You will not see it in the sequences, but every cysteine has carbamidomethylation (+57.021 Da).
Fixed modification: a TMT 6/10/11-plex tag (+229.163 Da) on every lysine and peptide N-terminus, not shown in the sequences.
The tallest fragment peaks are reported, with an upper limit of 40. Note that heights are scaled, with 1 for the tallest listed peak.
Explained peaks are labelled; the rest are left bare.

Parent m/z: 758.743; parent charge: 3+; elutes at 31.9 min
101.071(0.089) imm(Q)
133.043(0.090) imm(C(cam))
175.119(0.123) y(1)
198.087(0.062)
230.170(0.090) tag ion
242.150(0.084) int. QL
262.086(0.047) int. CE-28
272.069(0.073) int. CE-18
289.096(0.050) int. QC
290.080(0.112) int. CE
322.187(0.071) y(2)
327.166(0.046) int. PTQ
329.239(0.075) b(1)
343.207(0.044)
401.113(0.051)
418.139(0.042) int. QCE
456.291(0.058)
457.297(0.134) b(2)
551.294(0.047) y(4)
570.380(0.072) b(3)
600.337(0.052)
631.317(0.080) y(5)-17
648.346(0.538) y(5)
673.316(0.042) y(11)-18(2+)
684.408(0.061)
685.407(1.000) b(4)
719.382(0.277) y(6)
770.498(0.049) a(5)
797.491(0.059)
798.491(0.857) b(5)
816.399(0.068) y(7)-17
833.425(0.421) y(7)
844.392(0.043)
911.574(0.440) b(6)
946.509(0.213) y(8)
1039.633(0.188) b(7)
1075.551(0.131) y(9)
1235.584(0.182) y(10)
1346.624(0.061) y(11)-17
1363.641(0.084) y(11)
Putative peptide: VQLDIIQCELNAPTQFR
How sure: confident, 99%
Chemical formula: C97[13C]4H165N26[15N]O30S | Theoretical neutral mass: 2273.2041 Da | Matched intensity: 93% | Bond coverage: 15 of 16 | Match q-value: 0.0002 | Protein: 54 kDa nucleoporin (NUP54, F1NZ34) | Position in protein: 462-478 | Observed mass: 2273.207 Da

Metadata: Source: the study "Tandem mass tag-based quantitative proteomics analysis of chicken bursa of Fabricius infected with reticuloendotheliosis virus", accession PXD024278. The specimen is from Gallus gallus. The proteins were cleaved with trypsin. The instrument in this experiment was Q Exactive Plus; ions were fragmented by HCD.